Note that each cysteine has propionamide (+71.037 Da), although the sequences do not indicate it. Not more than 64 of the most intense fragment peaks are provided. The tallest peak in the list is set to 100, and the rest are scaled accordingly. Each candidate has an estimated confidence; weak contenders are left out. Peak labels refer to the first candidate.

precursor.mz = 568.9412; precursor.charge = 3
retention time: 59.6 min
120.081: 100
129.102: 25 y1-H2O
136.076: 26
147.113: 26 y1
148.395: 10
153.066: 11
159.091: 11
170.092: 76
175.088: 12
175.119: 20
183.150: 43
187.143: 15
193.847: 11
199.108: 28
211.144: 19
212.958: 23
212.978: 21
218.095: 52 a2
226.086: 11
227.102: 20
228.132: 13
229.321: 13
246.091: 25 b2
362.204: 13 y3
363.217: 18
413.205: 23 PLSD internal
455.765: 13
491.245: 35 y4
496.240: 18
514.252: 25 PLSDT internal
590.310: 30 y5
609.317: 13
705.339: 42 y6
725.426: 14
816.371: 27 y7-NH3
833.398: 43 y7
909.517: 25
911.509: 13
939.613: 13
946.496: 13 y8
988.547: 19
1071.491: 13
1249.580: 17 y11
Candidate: NMPLSDTIQDVENTK
Certainty: high, 99%
Also possible: none
Mods: none | Mass error: -1.1 ppm | Bonds covered: 9 of 14 | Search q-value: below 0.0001 | Species: Bos taurus

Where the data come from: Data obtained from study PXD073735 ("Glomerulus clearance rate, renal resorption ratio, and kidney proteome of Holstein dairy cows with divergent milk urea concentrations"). Material from Bos taurus was analysed. Recorded for this sample: strain: German Holstein; material: kidney cortex and medulla; medium: total mixed ration, 15% crude protein. The sample was digested using trypsin. These spectra were measured on Q Exactive HF.